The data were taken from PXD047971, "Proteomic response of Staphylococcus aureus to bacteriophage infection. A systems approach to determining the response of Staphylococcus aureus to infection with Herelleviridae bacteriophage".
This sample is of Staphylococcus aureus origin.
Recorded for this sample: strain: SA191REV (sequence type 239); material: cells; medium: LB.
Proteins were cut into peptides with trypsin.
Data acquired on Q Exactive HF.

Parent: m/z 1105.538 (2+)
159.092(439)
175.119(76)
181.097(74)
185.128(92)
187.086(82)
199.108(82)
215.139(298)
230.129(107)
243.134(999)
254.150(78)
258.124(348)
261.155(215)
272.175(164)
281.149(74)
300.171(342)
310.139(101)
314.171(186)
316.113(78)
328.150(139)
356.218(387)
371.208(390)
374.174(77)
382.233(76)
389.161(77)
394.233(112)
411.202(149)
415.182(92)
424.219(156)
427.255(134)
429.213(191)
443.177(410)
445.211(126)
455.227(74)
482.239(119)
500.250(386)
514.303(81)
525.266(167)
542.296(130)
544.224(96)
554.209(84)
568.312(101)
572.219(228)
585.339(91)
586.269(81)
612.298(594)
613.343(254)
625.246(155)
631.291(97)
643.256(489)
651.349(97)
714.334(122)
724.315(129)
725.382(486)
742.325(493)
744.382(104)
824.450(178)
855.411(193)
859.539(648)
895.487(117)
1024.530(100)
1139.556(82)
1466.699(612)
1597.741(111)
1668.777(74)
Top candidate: LELWAMPTEDEAVISTYNK, probability 99%
Modified residues: none
Molecular formula: C99H152N22O33S
Theoretical neutral mass: 2209.0613 Da
Species: Staphylococcus aureus
Identified fragments:
159.092  immonium W
181.097  internal-PT-H2O
199.108  internal-PT
215.139  a2
230.129  internal-WA-CO
243.134  b2
258.124  internal-WA
261.155  y2
272.175  internal-LW-CO
300.171  internal-LW
310.139  internal-PTE-H2O
316.113  internal-DEA
328.150  internal-PTE
356.218  b3
371.208  internal-LWA
389.161  internal-WAM
411.202  internal-ELW-H2O
415.182  internal-DEAV
424.219  y3
429.213  internal-ELW
443.177  internal-PTED
500.250  internal-ELWA
514.303  a4
525.266  y4
542.296  b4
572.219  internal-PTEDE
612.298  y5
643.256  internal-PTEDEA
725.382  y6
824.450  y7
895.487  y8
1024.530  y9
1139.556  y10
1466.699  y13
1597.741  y14
1668.777  y15